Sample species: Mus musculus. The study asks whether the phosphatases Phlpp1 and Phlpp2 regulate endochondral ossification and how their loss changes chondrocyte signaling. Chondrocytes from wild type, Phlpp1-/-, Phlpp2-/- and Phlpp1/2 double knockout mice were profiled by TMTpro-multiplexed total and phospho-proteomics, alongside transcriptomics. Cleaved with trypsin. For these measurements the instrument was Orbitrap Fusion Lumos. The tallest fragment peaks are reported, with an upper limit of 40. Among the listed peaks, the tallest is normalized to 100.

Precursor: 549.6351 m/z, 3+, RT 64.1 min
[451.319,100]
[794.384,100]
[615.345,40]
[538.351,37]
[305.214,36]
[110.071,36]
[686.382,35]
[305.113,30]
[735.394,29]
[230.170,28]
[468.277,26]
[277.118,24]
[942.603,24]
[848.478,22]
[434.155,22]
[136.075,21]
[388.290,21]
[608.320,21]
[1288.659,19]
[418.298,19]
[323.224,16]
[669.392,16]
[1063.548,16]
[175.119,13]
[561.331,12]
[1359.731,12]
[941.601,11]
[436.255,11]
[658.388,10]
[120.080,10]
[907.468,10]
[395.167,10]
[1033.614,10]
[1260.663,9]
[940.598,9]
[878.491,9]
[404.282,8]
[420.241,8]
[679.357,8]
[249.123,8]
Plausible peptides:
1) (tmtpro)-STDADLAMSK(tmtpro) (prob. 0.99)
Modifications: a TMTpro tag on the N-terminus and a TMTpro tag on K10; Molecular formula: C57[13C]14H121N13[15N]4O24S; Precursor error: -0.5 ppm; Backbone bonds with an ion: 7 of 9; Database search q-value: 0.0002; Organism: Mus musculus; Observed mass: 1645.883 Da
Fragment ions: y1 at 451.319 | y2 at 538.351 | y3 at 669.392 | b3 at 608.320 | b4 at 679.357 | b5 at 794.384 | b6 at 907.468 | whole tag at 305.214